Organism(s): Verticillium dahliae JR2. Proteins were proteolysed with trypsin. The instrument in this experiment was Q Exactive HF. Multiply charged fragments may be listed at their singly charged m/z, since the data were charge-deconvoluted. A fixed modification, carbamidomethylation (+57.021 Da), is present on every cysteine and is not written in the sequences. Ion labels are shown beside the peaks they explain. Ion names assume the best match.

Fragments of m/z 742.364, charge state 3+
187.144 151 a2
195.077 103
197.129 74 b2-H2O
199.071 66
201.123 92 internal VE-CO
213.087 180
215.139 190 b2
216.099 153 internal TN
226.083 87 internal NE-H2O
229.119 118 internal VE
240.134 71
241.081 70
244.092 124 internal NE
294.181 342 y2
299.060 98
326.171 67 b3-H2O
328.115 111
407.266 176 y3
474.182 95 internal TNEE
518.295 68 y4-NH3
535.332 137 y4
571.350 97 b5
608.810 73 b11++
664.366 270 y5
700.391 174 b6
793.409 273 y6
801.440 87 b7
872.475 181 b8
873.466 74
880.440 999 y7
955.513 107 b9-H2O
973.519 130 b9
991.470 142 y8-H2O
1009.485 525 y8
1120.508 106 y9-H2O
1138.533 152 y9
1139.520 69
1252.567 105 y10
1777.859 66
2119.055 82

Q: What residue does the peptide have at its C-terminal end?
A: Lysine, K.

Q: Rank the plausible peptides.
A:
1. LTEKVETATNEESEEQLFK (0.99)

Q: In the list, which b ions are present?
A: b2, b5, b6, b7, b8, b9 and b11.